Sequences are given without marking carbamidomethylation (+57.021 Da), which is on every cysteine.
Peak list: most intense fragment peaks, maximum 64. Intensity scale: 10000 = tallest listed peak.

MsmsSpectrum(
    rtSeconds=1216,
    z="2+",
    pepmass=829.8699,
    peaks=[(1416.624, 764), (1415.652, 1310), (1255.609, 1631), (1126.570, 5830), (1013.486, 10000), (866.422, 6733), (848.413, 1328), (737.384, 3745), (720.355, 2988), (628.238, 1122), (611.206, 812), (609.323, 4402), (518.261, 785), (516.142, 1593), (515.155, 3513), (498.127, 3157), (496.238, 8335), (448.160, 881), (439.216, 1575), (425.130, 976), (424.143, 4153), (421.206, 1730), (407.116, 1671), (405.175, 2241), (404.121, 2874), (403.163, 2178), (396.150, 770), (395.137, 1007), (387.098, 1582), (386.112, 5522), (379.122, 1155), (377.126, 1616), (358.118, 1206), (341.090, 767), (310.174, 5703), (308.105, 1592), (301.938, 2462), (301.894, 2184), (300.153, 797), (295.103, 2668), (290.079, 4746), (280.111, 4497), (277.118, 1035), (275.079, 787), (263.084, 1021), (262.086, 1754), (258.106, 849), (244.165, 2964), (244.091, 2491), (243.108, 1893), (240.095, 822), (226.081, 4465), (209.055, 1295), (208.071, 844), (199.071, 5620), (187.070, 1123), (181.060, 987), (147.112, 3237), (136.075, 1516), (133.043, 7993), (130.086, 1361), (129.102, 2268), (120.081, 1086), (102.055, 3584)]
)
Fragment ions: y1 +K = 147.112, y2 +Y = 310.174, y3 +E = 439.216, y4 +G = 496.238, y5 +L = 609.323, y6 +Q = 737.384, y7 +E = 866.422, y8 +F = 1013.486, y9 +L = 1126.570, y10 +E = 1255.609, y11 +C = 1415.652, b2 +Q[Deamidated]N = 244.091, b3 +C = 404.121, y1-18 = 129.102, y1-17 = 130.086, y3-18 = 421.206, y6-17 = 720.355, y7-18 = 848.413, b2-18 = 226.081, b3-18 = 386.112, b3-17 = 387.098, b4-18 = 515.155, b4-17 = 516.142, b5-18 = 628.238, a1 = 102.055, internal GE = 187.070, internal EQ-18 = 240.095, internal EQ = 258.106, internal CE-28 = 262.086, internal NC = 275.079, internal FE = 277.118, internal CE = 290.079, internal LGE = 300.153, internal CEL = 403.163, internal FEQ = 405.175, internal LFEQ = 518.261, Imm-F = 120.081, Imm-C(cam) = 133.043, Imm-Y = 136.075
Interpretation: Q[Deamidated]NCELFEQLGEYK
Assignment confidence: low, 60%
Also possible: QN[Deamidated]CELFEQLGEYK (very low, 35%)
The site of the modification is ambiguous.
From protein: Albumin (ALB, P02768)
Observed mass: 1657.725 Da

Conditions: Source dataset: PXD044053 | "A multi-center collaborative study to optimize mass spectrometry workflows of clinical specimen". Taxon: Homo sapiens. Digest: trypsin. Fragmented by HCD.